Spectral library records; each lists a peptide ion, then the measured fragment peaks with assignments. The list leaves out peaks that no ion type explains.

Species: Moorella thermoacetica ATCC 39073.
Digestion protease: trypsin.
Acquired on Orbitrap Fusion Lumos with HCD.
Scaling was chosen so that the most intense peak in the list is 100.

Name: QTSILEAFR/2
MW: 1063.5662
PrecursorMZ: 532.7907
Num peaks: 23
175.119 12 y(1)
202.119 7 a(2)
212.103 15 b(2)-H2O
213.087 5 b(2)-NH3
230.114 9 b(2)
243.134 3 int LE
299.135 7 b(3)-H2O
305.161 5 y(2)-NH3
322.187 6 y(2)
376.197 3 y(3)-NH3
393.225 30 y(3)
412.219 5 b(4)-H2O
413.204 11 b(4)-NH3
504.256 3 y(4)-H2O
522.268 54 y(4)
523.786 92 parent-H2O++
635.352 100 y(5)
654.347 4 b(6)-H2O
748.435 21 y(6)
817.456 3 y(7)-H2O
835.468 84 y(7)
918.508 3 y(8)-H2O
936.516 16 y(8)
Posterior probability: 99%

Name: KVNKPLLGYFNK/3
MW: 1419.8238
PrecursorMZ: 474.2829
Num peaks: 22
120.081 21 imm F
129.102 100 y(1)-H2O
130.087 15 y(1)-NH3
136.076 28 imm Y
147.113 22 y(1)
199.180 40 int LL-CO
211.144 15 b(2)-NH3
227.175 9 int LL
243.146 16 y(2)-H2O
244.128 9 y(2)-NH3
261.156 26 y(2)
286.150 18 y(4)++
325.187 9 b(3)-NH3
408.222 18 y(3)
453.284 10 b(4)-NH3
468.606 21 parent-NH3+++
470.307 12 b(4)
571.290 10 y(4)
628.309 67 y(5)
741.393 36 y(6)
854.477 10 y(7)
951.530 47 y(8)
Posterior probability: 99%

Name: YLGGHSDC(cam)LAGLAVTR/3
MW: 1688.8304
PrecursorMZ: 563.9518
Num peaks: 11
136.076 69 imm Y
175.119 68 y(1)
249.160 36 a(2)
277.155 17 b(2)
375.234 21 y(3)
446.272 61 y(4)
616.379 100 y(6)
687.417 71 y(7)
707.354 26 y(14)++
890.345 42 b(8)
1131.487 18 b(11)
Posterior probability: 99%